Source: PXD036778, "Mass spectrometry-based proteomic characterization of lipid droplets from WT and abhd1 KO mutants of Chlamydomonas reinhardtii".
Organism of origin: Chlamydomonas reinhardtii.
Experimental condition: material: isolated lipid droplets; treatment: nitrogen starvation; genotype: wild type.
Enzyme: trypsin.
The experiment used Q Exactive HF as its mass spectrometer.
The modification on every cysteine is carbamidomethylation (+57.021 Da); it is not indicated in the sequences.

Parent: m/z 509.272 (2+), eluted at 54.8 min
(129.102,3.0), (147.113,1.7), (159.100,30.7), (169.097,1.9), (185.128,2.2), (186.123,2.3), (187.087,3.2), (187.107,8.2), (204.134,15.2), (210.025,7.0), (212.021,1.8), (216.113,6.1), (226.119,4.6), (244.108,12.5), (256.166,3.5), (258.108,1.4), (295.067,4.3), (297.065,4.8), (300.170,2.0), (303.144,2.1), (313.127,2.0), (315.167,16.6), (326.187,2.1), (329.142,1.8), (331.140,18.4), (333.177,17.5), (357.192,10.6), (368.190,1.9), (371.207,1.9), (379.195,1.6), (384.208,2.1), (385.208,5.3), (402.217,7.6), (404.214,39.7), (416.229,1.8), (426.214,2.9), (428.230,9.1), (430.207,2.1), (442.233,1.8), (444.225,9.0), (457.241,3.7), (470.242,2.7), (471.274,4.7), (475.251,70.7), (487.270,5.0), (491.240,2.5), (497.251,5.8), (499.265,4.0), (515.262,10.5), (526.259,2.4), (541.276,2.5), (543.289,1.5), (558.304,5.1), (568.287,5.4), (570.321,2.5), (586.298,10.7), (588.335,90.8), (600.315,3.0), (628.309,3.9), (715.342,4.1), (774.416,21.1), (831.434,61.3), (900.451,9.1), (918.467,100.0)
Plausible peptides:
- VSGWLAAEGK [confident, 99%]
Chemical formula: C46H72N12O14
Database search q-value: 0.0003
Protein match: Uncharacterized protein (CHLRE_09g398700v5, A0A2K3DCZ6)
Location: 231-240
Protein's organism: Chlamydomonas reinhardtii
Observed mass: 1016.529 Da
Residues whose order the peaks leave open: none
Annotated peaks: y1-H2O = 129.102, y1 = 147.113, b2-H2O = 169.097, internal LA = 185.128, y2-H2O = 186.123, b2 = 187.107, y2 = 204.134, internal GW-CO = 216.113, b3-H2O = 226.119, internal GW = 244.108, internal LAA = 256.166, internal AEG = 258.108, internal WL = 300.170, internal SGW-H2O = 313.127, y3-H2O = 315.167, internal SGW = 331.140, y3 = 333.177, internal GWL = 357.192, internal WLA = 371.207, y7-NH3++ = 379.195, internal LAAE = 385.208, y4 = 404.214, internal GWLA = 428.230, b4 = 430.207, internal SGWL = 444.225, y5-H2O = 457.241, y5 = 475.251, b5 = 543.289, y6-H2O = 570.321, y6 = 588.335, y7 = 774.416, y8 = 831.434, y9-H2O = 900.451, y9 = 918.467